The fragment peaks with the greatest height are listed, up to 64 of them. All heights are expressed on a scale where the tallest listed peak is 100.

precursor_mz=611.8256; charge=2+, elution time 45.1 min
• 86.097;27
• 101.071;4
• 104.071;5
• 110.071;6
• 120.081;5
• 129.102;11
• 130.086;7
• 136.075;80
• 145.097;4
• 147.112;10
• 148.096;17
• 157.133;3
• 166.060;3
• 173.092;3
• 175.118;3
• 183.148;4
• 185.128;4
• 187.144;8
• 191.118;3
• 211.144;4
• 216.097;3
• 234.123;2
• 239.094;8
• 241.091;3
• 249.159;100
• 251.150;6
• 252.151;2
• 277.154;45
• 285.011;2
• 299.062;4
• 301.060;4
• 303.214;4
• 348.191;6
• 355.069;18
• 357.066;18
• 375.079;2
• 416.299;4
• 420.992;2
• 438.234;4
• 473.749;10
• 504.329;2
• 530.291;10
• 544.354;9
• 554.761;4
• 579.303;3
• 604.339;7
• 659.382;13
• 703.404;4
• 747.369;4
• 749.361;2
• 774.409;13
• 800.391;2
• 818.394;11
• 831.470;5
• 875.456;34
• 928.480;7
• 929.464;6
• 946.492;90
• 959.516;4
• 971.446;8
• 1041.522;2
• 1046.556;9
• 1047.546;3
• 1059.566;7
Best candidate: YLATDDQIRK
Estimated probability: 99%
PTMs: none | Precursor mass error: +1.1 ppm | Explained intensity: 70% | Cleavages seen: 9 of 9 | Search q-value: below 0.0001 | Stretches of unproven order: none
Fragment annotation: 86.10 [Imm-L/I], 101.07 [Imm-Q], 129.10 [y1-H2O], 130.09 [y1-NH3], 136.08 [Imm-Y], 145.10 [int(AT-CO)], 147.11 [y1], 157.13 [int(LA-CO)], 173.09 [int(AT)], 185.13 [int(LA)], 249.16 [a2], 277.15 [b2], 303.21 [y2], 348.19 [b3], 416.30 [y3], 438.23 [y7++], 473.75 [y8++], 530.29 [y9++], 544.35 [y4], 659.38 [y5], 774.41 [y6], 875.46 [y7], 928.48 [y8-H2O], 929.46 [y8-NH3], 946.49 [y8]

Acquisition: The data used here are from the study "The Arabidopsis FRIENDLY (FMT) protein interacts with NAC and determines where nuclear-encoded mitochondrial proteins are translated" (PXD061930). Sampled organism(s): Arabidopsis thaliana. Experimental condition: material: seedlings; time: 8 days growth, 6 h biotin labelling; medium: liquid medium; extract: streptavidin-purified biotinylated proteins, on-bead trypsin digest. Proteins were proteolysed with trypsin. Measurements were performed with Q Exactive Plus as the instrument.